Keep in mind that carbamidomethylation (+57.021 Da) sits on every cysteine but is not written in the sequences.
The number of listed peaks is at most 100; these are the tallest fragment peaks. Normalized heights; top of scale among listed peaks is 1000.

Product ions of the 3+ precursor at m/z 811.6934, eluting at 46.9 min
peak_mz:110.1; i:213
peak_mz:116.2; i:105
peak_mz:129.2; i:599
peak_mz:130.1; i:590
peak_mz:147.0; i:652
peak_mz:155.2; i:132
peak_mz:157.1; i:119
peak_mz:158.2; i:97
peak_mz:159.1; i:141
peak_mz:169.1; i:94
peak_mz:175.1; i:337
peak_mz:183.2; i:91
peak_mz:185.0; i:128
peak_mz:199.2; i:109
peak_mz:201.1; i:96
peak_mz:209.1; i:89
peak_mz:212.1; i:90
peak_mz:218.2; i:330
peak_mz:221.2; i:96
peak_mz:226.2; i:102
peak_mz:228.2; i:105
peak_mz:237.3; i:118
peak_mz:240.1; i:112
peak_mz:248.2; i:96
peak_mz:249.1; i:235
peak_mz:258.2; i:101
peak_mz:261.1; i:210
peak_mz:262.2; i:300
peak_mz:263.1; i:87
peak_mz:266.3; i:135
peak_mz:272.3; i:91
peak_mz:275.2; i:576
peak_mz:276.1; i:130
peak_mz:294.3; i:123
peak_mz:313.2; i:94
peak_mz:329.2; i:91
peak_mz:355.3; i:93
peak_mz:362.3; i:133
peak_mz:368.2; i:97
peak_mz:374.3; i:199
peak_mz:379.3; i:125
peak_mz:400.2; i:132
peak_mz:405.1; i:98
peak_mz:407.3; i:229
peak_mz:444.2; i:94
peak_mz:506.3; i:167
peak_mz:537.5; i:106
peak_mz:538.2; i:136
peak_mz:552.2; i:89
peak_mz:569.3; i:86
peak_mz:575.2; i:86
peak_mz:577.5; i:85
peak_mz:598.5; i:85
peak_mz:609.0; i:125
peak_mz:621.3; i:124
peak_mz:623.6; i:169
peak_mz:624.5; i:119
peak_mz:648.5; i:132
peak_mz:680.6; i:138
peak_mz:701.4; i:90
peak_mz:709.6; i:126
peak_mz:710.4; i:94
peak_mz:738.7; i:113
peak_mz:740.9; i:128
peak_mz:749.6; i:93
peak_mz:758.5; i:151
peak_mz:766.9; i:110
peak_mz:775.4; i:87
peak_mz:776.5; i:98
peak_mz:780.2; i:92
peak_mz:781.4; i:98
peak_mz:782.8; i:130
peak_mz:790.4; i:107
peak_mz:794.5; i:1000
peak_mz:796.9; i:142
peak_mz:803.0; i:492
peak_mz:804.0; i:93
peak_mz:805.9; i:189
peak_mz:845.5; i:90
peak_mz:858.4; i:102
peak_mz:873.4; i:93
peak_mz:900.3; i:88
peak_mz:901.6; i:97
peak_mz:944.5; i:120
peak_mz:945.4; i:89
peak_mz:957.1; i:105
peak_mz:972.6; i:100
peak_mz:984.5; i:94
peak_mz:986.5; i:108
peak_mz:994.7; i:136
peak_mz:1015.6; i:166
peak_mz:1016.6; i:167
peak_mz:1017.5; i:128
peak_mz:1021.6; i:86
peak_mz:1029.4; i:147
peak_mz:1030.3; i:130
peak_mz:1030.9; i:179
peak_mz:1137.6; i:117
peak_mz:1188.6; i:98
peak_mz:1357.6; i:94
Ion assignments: -
Assignment: no reliable match

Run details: The biological source of the sample is Salmonella phage SPN3US. Sample details: material: cells; medium: M9CA medium with glucose. The digesting enzyme was trypsin. Spectra from Orbitrap Fusion Lumos. Fragment m/z values are accurate only to about 0.5.